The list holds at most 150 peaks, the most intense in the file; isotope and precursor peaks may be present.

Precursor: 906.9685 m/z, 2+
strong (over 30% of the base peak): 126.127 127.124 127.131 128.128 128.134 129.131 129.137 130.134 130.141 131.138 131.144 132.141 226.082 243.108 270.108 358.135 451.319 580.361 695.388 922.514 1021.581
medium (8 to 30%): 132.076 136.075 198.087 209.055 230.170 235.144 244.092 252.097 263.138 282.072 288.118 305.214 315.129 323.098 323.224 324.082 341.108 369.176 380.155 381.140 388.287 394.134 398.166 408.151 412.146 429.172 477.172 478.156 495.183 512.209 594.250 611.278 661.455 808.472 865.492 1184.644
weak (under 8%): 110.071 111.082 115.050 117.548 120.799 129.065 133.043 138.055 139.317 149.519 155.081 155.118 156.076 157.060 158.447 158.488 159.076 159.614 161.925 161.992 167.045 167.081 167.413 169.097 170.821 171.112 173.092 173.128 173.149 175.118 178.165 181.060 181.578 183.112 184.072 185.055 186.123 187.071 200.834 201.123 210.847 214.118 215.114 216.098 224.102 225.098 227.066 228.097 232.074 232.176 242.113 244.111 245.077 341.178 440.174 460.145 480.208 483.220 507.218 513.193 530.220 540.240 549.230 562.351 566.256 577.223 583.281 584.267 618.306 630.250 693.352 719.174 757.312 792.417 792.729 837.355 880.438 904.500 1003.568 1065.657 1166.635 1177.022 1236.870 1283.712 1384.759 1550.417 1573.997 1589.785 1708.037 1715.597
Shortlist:
1. NQDATVYVGGLDEK[TMTpro] [very strong]
Chemical formula: C72[13C]7H126N18[15N]2O28
Monoisotopic mass: 1811.9226 Da
Intensity explained: 76%
Organism: Mus musculus
Neutral mass: 1811.922 Da
Assigned peaks:
115.050,GG internal
126.127,reporter ion
127.124,reporter ion
127.131,reporter ion
128.128,reporter ion
128.134,reporter ion
129.131,reporter ion
129.137,reporter ion
130.134,reporter ion
130.141,reporter ion
131.138,reporter ion
131.144,reporter ion
132.141,reporter ion
136.075,immonium Y
155.081,AT-H2O internal
159.076,DA-CO internal
171.112,GL internal
173.092,AT internal
173.128,TV-CO internal
183.112,TV-H2O internal
187.071,DA internal
201.123,TV internal
214.118,VGG internal
215.114,a2+
216.098,QD-CO internal
225.098,b2-H2O+
226.082,b2-NH3+
227.066,DE-H2O internal
235.144,VY-CO internal
243.108,b2+
244.092,QD internal
244.111,b2+ M+1
245.077,DE internal
263.138,VY internal
270.108,DAT-H2O internal
288.118,DAT internal
305.214,cleaved tag
315.129,QDA internal
341.108,b3-NH3+
358.135,b3+
412.146,b4-NH3+
429.172,b4+
451.319,y1+
512.209,b5-H2O+
513.193,b5-NH3+
530.220,b5+
562.351,y2-H2O+
580.361,y2+
611.278,b6-H2O+
695.388,y3+
808.472,y4+
865.492,y5+
904.500,y6-H2O+
922.514,y6+
1003.568,y7-H2O+
1021.581,y7+
1166.635,y8-H2O+
1184.644,y8+
1283.712,y9+
1384.759,y10+

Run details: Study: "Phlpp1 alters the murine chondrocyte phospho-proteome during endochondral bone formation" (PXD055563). Source species: Mus musculus. Conditions of this sample: material: chondrocytes; extract: total protein (unenriched); fraction: 11. Proteolysis: trypsin. The instrument used was Orbitrap Fusion Lumos.